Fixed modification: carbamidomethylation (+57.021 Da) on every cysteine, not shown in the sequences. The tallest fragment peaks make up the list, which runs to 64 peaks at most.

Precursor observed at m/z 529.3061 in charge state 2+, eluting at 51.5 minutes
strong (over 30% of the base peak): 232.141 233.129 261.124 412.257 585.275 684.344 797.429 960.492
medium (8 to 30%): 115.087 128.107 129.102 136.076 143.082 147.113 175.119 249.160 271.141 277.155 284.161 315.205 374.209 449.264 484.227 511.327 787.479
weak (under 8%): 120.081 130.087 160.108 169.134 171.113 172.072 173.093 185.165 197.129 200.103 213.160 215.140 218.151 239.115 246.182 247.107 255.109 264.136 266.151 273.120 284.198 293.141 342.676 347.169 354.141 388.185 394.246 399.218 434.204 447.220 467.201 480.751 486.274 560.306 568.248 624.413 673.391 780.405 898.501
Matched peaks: 147.11 [y1], 218.15 [y2], 315.21 [y3], 412.26 [y4], 511.33 [y5], 624.41 [y6], 787.48 [y7], 143.08 [b2], 271.14 [b3], 434.20 [b4], 129.10 [y1-H2O], 130.09 [y1-NH3], 394.25 [y4-H2O], 898.50 [y8-NH3], 115.09 [a2], 266.15 [PPA internal], 136.08 [imm. Y]
Peptide call: AAQYIVPPAK (99%)
PTMs: none | Elemental formula: C50H80N12O13 | Calculated mass: 1056.5968 Da | Precursor error: +0.8 ppm | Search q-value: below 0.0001 | Protein: Beta-1,3-glucan recognition protein 3 (bGRP3, B5BSX8) | Protein positions: 21-30 | Observed mass: 1056.598 Da | Order not fixed by the main ion series: none

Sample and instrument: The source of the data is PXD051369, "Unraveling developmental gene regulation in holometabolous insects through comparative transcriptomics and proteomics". Species: Bombyx mori. Cleavage enzyme: trypsin. Fragmentation: HCD; instrument: Orbitrap Exploris 480.